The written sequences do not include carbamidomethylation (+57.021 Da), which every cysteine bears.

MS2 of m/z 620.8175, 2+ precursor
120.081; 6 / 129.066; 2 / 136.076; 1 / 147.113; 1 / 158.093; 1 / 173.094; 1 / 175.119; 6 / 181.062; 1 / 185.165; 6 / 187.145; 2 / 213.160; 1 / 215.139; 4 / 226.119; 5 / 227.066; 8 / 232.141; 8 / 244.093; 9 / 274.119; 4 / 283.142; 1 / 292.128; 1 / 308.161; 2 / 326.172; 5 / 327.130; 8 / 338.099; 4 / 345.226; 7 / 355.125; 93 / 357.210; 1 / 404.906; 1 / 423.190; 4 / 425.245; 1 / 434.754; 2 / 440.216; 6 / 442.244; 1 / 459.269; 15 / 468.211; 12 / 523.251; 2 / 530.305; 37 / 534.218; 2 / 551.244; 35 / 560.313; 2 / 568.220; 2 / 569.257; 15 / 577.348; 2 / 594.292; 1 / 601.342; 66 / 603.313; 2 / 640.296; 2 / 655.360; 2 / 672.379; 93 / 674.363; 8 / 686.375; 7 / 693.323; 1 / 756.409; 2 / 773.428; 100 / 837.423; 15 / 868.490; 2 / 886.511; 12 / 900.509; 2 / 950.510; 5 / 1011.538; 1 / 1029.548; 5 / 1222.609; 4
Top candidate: (pyro)-QDQLTAAANLGR, probability 99%
Modifications: cyclisation to pyroglutamate on the N-terminus; Elemental formula: C51H85N17O19; Error: -0.3 ppm; Explained intensity: 83%; Bond coverage: 10 of 11; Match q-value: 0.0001
Fragment matches:
  158.093 y1-17
  173.094 int TA
  175.119 y1
  187.145 int LT-28
  215.139 int LT
  227.066 b2
  232.141 y2
  244.093 int DQ
  327.130 a3
  338.099 b3-17
  345.226 y3
  355.125 b3
  434.754 y9-18(2+)
  440.216 a4
  442.244 y4-17
  459.269 y4
  468.211 b4
  530.305 y5
  551.244 b5-18
  569.257 b5
  601.342 y6
  640.296 b6
  672.379 y7
  693.323 b7-18
  773.428 y8
  886.511 y9

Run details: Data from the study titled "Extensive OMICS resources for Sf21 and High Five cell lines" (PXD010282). The study's record names Spodoptera frugiperda and Trichoplusia ni. Experimental condition: strain: High Five; material: cells; extract: tryptic peptides, high pH reversed-phase prefractionated; method: MaxQuant Andromeda peak list, HCD FTMS. The peptides come from proteins digested with trypsin. The peak lists were processed by MaxQuant, which moves fragments of known charge to their 1+ m/z.